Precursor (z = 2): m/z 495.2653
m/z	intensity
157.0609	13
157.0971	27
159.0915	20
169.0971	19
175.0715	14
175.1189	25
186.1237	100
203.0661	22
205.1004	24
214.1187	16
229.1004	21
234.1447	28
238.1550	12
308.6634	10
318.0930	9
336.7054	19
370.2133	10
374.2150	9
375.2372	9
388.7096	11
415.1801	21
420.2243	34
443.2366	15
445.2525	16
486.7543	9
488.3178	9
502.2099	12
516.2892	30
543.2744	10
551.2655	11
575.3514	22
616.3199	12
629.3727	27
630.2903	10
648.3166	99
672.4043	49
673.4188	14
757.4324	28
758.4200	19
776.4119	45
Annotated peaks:
y1 +R: 175.12
y4 +AGA: 374.22
y5 +A: 445.25
y6 +A: 516.29
y7 +L: 629.37
y8 +Q: 757.43
a2: 205.10
parent-NH3++: 486.75
Assignment: TMQLAAAGAR, very strong
Mods: none
Molecular formula: C40H72N14O13S
Error: +3.7 ppm
Explained intensity: 18%
Bond coverage: 6 of 9
Taxon: Ruegeria pomeroyi
Measured neutral mass: 988.516 Da
Order taken from the database: T1-M2, A7-A9

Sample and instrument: Species in the dataset: Alteromonas macleodii and Ruegeria pomeroyi DSS-3. Proteins were cut into peptides with trypsin. Data acquired on Orbitrap Fusion.